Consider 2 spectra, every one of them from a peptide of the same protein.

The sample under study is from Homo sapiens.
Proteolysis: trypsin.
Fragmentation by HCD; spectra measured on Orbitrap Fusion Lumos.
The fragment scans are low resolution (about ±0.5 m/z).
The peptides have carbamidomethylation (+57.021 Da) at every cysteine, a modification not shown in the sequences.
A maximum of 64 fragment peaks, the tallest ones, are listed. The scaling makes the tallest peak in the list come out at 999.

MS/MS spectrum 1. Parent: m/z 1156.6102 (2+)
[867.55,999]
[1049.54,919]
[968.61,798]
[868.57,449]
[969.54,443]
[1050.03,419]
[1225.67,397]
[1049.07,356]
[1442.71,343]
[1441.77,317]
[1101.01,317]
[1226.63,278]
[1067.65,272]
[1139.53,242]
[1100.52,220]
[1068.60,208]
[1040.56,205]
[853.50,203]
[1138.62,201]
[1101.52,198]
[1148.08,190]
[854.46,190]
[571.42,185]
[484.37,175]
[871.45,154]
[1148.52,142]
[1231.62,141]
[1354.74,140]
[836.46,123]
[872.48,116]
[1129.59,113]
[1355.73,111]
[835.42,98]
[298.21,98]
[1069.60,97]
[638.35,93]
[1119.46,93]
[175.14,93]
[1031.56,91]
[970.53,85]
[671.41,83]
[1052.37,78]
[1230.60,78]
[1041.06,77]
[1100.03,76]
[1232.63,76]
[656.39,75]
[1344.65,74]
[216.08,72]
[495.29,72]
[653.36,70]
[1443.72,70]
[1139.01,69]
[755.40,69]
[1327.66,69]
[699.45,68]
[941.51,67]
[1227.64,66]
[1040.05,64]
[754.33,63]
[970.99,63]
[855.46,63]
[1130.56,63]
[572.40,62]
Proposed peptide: NTPLSGTTVSESAVTPAQSPVLR [0.99]
Peak identities: 175.14 = y1+ +R | 484.37 = y4+ +PVL | 571.42 = y5+ +S | 699.45 = y6+ +Q | 867.55 = y8+ +PA | 968.61 = y9+ +T | 1067.65 = y10+ +V | 1138.62 = y11+ +A | 1225.67 = y12+ +S | 1354.74 = y13+ +E | 1441.77 = y14+ +S | 1049.54 = y21++ | 216.08 = b2+ +NT | 671.41 = b7+ | 871.45 = b9+ +TV | 1344.65 = b14+ | 1040.05 = y21-H2O++ | 495.29 = b5-H2O+ | 653.36 = b7-H2O+ | 754.33 = b8-H2O+ | 755.40 = b8-NH3+ | 853.50 = b9-H2O+ | 941.51 = b10-NH3+ | 1327.66 = b14-NH3+ | 572.40 = y5+ M+1 | 868.57 = y8+ M+1 | 969.54 = y9+ M+1 | 1068.60 = y10+ M+1 | 1226.63 = y12+ M+1 | 1355.73 = y13+ M+1 | 1442.71 = y14+ M+1

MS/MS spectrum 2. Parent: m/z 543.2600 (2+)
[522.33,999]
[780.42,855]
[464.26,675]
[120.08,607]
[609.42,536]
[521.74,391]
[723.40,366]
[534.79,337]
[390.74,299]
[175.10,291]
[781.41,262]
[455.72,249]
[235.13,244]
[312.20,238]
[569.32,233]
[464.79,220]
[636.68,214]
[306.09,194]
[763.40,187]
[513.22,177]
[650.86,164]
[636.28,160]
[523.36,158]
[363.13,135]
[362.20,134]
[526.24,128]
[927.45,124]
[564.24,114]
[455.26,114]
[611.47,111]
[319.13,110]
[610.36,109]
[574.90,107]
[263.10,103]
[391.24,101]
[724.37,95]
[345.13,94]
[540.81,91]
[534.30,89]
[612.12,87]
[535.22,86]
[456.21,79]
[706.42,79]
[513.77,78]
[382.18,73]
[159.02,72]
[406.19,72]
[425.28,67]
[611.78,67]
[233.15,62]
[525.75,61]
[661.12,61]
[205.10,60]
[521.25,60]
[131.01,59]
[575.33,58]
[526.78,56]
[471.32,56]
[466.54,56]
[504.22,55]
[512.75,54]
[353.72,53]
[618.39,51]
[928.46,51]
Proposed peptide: [+43.0058]-DFGNSPLHR [0.85]; something unlisted [0.15]
Peak identities: 175.10 = y1+ +R | 312.20 = y2+ +H | 425.28 = y3+ +L | 522.33 = y4+ +P | 609.42 = y5+ +S | 723.40 = y6+ +N | 362.20 = y6++ | 780.42 = y7+ +G | 390.74 = y7++ | 927.45 = y8+ +F | 464.26 = y8++ | 159.02 = b1+ +[+43.0058]-D | 306.09 = b2+ +F | 363.13 = b3+ +G | 564.24 = b5+ +NS | 661.12 = b6+ +P | 504.22 = y4-H2O+ | 706.42 = y6-NH3+ | 763.40 = y7-NH3+ | 345.13 = b3-H2O+ | 131.01 = a1+ | 534.30 = precursor-H2O++ | 120.08 = imm. F | 523.36 = y4+ M+1 | 610.36 = y5+ M+1 | 724.37 = y6+ M+1 | 781.41 = y7+ M+1 | 928.46 = y8+ M+1

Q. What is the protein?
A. Polypyrimidine tract-binding protein 2 (PTBP2, Q9UKA9).

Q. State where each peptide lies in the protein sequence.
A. NTPLSGTTVSESAVTPAQSPVLR (160-182), DFGNSPLHR (430-438).

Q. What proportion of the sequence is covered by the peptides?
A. 32 out of 531 residues (6%).